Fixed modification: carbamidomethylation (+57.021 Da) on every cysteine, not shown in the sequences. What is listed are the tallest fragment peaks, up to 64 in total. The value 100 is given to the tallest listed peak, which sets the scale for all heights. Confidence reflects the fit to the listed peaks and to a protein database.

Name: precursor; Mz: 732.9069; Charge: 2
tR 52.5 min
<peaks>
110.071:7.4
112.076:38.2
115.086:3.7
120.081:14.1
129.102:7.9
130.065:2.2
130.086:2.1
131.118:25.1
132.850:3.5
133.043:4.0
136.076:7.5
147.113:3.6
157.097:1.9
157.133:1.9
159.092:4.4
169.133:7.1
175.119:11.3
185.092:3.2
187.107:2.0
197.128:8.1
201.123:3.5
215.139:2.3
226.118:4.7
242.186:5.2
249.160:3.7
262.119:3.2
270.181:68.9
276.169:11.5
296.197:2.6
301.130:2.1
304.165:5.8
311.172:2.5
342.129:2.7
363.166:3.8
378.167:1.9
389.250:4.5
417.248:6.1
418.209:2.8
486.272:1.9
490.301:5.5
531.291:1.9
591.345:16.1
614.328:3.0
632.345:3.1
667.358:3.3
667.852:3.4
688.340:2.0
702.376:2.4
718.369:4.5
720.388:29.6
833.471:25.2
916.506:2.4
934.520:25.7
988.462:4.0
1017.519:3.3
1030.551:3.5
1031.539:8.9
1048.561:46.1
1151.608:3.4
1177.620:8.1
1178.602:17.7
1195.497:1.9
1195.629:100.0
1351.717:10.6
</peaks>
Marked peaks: 175.119 -> y1+, 276.169 -> y2+, 389.250 -> y3+, 490.301 -> y4+, 591.345 -> y5+, 720.388 -> y6+, 833.471 -> y7+, 934.520 -> y8+, 1048.561 -> y9+, 1195.629 -> y10+, 1351.717 -> y11+, 270.181 -> b2+, 417.248 -> b3+, 531.291 -> b4+, 632.345 -> b5+, 702.376 -> y6-H2O+, 916.506 -> y8-H2O+, 1030.551 -> y9-H2O+, 1031.539 -> y9-NH3+, 1177.620 -> y10-H2O+, 1178.602 -> y10-NH3+, 667.358 -> y11-H2O++, 667.852 -> y11-NH3++, 614.328 -> b5-H2O+, 242.186 -> a2+, 197.128 -> internal TL-H2O, 215.139 -> internal TL, 262.119 -> internal FN, 304.165 -> internal K(fo)F, 363.166 -> internal FNT, 418.209 -> internal K(fo)FN, 120.081 -> imm(F)
Plausible peptides:
* IK(fo)FNTLETTLTR (prob. 90%)
Modifications: formylation on K2
Elemental formula: C65H109N17O21
Calculated monoisotopic mass: 1463.7984 Da
Error: +0.6 ppm
Share of listed intensity explained: 73%
Bond coverage: 11 of 11
Measured neutral mass: 1463.799 Da

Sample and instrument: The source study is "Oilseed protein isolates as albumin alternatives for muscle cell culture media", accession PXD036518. Alkaline extraction (pH 12.5), acid precipitation (pH 4.5), resolubilization at pH 7.2, 3 kDa ultrafiltration; DTT/IAA, S-trap trypsin digestion; nanoLC C18 100-min gradient, Orbitrap Exploris 480 DDA. Conditions of this sample: organism: Brassica napus; material: rapeseed protein isolate; extract: alkaline extraction, acid precipitation, soluble at pH 7.2, ultrafiltration 3 kDa. The protease used was trypsin. Instrument used: Orbitrap Exploris 480. Fragmentation used: HCD.